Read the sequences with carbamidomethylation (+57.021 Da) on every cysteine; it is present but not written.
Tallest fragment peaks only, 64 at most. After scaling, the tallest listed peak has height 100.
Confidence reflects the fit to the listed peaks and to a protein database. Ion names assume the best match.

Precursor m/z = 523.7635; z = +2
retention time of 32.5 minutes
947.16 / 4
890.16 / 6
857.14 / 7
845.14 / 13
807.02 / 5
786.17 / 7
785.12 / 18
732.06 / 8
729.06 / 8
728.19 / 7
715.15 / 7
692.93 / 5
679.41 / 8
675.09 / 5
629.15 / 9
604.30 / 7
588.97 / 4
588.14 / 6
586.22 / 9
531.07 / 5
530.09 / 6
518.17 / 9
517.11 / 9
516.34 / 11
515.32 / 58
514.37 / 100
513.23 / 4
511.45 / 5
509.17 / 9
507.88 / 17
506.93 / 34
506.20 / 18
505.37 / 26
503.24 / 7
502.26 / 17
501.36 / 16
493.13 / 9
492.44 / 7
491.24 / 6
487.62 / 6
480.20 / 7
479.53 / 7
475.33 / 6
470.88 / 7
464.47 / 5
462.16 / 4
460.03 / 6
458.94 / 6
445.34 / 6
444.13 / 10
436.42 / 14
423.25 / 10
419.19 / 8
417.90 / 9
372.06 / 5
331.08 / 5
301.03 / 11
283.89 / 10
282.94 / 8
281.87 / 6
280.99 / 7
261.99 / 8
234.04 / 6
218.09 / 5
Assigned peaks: 372.06 (y4); 530.09 (y6 +AS); 629.15 (y7 +V); 417.90 (b3 +[Acetyl]-M[Oxidation]EV); 588.14 (b5 +VA); 675.09 (b6 +S); 282.94 (y3-18); 301.03 (y3 or b2-18); 514.37 (precursor-18^2)
Candidate: [Acetyl]-M[Oxidation]EVVASAPGK - secure
Formula: C44H75N11O16S; Calculated mass: 1045.5114 Da; Share of listed intensity explained: 23%; Bonds covered: 4 of 9; Precursor neutral mass: 1045.512 Da

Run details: Digested with trypsin. MS/MS fragmentation: CID. MS2 resolution: low (0.5 m/z tolerance).